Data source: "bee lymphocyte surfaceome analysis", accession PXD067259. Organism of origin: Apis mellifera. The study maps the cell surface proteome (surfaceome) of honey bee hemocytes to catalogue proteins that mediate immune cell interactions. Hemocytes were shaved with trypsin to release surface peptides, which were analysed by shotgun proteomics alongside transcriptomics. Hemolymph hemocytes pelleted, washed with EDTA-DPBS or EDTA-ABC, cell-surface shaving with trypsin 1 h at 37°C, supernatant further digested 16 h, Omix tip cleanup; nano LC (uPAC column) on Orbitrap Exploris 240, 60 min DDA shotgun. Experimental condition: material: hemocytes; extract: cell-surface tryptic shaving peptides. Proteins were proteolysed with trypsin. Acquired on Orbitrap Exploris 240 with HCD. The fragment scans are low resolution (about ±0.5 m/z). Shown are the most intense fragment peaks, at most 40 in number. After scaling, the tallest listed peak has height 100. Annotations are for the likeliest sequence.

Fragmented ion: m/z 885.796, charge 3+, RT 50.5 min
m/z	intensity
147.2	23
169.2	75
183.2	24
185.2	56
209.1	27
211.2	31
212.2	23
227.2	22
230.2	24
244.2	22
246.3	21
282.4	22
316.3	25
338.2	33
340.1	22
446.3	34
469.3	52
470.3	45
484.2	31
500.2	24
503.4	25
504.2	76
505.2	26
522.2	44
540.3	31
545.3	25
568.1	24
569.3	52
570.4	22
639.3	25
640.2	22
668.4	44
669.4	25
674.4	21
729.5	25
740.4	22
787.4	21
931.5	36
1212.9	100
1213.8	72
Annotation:
147.2 → y1
209.1 → b2-H2O
227.2 → b2
246.3 → y2
338.2 → b3-H2O
446.3 → y4
503.4 → y5
540.3 → b5-H2O
639.3 → b6-H2O
729.5 → y7
740.4 → b7-H2O
931.5 → y9
1212.9 → y12
1213.8 → y12 M+1
Top candidate: EPETTVTDQTNNLPAISDLLGSLVK
Posterior probability: 90%
PTMs: none | Chemical formula: C114H191N29O43 | Cleavages seen: 8 of 24 | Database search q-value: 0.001 | Protein match: Cyclin-dependent kinase 10 (LOC409462, A0A7M7R3N6) | Measured neutral mass: 2654.366 Da | Residues the ladder does not order: E1-P2, E3-L13, P14-I16, S17-D18, S22-L23